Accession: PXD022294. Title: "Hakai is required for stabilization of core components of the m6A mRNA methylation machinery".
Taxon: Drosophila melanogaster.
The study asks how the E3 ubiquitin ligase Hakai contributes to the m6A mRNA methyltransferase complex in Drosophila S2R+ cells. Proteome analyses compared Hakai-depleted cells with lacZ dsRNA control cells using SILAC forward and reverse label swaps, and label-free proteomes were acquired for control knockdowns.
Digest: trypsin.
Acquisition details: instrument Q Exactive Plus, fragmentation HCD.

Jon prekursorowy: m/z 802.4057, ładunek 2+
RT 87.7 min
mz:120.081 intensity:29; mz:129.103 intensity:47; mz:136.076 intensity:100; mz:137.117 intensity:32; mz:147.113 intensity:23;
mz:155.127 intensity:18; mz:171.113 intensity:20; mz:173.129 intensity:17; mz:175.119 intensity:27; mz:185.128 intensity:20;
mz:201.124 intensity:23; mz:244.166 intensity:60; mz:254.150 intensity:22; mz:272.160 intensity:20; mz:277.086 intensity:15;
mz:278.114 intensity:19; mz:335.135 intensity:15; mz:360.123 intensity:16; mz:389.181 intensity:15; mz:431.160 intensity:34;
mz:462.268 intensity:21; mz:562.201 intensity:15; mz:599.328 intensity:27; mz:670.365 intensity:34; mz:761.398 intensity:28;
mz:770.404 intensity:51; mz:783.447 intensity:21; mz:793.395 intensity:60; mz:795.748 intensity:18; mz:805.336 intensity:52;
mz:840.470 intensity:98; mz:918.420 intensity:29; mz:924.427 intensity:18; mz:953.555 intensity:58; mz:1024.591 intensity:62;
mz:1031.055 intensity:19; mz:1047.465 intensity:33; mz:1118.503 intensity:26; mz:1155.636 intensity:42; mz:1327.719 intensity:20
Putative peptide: EM[Oxidation]TAMALGLAHSLSR
Certainty: 99%
Other candidates: nothing close
PTMs: oxidation on M2; Molecular formula: C66H114N20O22S2; Precursor mass error: +6.9 ppm; Bond coverage: 10 of 14; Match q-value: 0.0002; Order taken from the database: E1-M2, T3-A4, S12-S14
Annotation: 171.113 -> int(LG) | 173.129 -> int(SL-CO) | 175.119 -> y1 | 185.128 -> int(AL) | 201.124 -> int(SL) | 277.086 -> b2 | 360.123 -> b3-H2O | 431.160 -> b4-H2O | 462.268 -> y4 | 562.201 -> b5-H2O | 599.328 -> y5 | 670.365 -> y6 | 770.404 -> parent-CH4SO^2+ | 783.447 -> y7 | 793.395 -> parent-H2O^2+ | 840.470 -> y8 | 953.555 -> y9 | 1024.591 -> y10 | 1155.636 -> y11 | 1327.719 -> y13